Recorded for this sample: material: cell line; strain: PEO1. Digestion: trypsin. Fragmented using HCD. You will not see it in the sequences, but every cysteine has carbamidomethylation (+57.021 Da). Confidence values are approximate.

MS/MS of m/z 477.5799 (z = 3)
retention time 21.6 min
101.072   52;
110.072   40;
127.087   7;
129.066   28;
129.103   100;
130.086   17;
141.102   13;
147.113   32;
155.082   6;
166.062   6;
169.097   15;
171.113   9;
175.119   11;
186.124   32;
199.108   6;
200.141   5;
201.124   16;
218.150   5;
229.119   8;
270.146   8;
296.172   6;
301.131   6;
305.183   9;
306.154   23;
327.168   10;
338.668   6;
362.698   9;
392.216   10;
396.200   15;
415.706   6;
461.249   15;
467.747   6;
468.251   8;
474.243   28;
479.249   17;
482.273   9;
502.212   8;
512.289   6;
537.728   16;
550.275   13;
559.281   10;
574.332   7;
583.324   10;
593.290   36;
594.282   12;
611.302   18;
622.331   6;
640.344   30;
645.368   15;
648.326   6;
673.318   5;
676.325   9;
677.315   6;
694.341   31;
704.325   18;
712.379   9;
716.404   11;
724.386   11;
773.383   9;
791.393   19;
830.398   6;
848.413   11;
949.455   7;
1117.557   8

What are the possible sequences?
GAGKPATGPTNSSSAK (almost certain, 99%)

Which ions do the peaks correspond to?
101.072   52 a2;
110.072   40 unassigned;
127.087   7 internal-GP-CO;
129.066   28 b2;
129.103   100 y1-H2O;
130.086   17 y1-NH3;
141.102   13 internal-PA-CO;
147.113   32 y1;
155.082   6 internal-GP;
166.062   6 unassigned;
169.097   15 internal-PA;
171.113   9 internal-PT-CO;
175.119   11 unassigned;
186.124   32 internal-GK;
199.108   6 internal-PT;
200.141   5 y2-H2O;
201.124   16 y2-NH3;
218.150   5 y2;
229.119   8 unassigned;
270.146   8 internal-PAT;
296.172   6 b4-H2O;
301.131   6 unassigned;
305.183   9 y3;
306.154   23 unassigned;
327.168   10 internal-PATG;
338.668   6 y7-H2O^2+;
362.698   9 unassigned;
392.216   10 y4;
396.200   15 y8^2+;
415.706   6 y9-H2O^2+;
461.249   15 unassigned;
467.747   6 b11-H2O^2+;
468.251   8 unassigned;
474.243   28 unassigned;
479.249   17 y5;
482.273   9 b6;
502.212   8 unassigned;
512.289   6 unassigned;
537.728   16 unassigned;
550.275   13 y12-H2O^2+;
559.281   10 y12^2+;
574.332   7 unassigned;
583.324   10 b7;
593.290   36 y6;
594.282   12 unassigned;
611.302   18 unassigned;
622.331   6 b8-H2O;
640.344   30 b8;
645.368   15 unassigned;
648.326   6 unassigned;
673.318   5 unassigned;
676.325   9 y7-H2O;
677.315   6 y7-NH3;
694.341   31 y7;
704.325   18 unassigned;
712.379   9 unassigned;
716.404   11 unassigned;
724.386   11 unassigned;
773.383   9 y8-H2O;
791.393   19 y8;
830.398   6 y9-H2O;
848.413   11 y9;
949.455   7 y10;
1117.557   8 y12